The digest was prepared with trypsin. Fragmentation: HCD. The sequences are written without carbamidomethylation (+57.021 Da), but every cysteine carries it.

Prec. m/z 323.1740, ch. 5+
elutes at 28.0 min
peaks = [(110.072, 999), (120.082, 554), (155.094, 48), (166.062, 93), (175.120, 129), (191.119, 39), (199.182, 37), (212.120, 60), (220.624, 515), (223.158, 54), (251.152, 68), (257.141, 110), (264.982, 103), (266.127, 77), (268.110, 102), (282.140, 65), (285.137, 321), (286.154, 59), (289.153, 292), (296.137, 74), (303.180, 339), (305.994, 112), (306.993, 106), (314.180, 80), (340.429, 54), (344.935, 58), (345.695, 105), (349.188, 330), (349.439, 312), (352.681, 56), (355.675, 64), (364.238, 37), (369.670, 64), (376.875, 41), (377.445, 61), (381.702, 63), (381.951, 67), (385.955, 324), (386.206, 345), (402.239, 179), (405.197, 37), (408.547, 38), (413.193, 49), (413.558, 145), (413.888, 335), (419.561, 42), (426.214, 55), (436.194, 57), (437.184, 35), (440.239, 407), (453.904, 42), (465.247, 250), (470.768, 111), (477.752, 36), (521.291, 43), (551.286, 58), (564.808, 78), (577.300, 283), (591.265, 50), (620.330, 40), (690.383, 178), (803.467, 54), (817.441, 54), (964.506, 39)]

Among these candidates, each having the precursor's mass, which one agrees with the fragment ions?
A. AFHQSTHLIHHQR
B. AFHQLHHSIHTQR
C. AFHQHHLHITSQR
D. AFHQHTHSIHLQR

Chosen: A (AFHQSTHLIHHQR).

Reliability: near certain
Peak labels: 175.120 [y1] | 303.180 [y2] | 440.239 [y3] | 220.624 [y3++] | 577.300 [y4] | 289.153 [y4++] | 690.383 [y5] | 345.695 [y5++] | 803.467 [y6] | 402.239 [y6++] | 470.768 [y7++] | 314.180 [y7+++] | 521.291 [y8++] | 564.808 [y9++] | 376.875 [y9+++] | 419.561 [y10+++] | 465.247 [y11+++] | 286.154 [y2-NH3] | 620.330 [y10-NH3++] | 191.119 [a2] | 223.158 [int(HL-CO)] | 251.152 [int(HL)] | 257.141 [int(FH-CO)] | 266.127 [int(HQ)] | 285.137 [int(FH)] | 364.238 [int(HLI)] | 413.193 [int(FHQ)] | 110.072 [immonium H] | 120.082 [immonium F]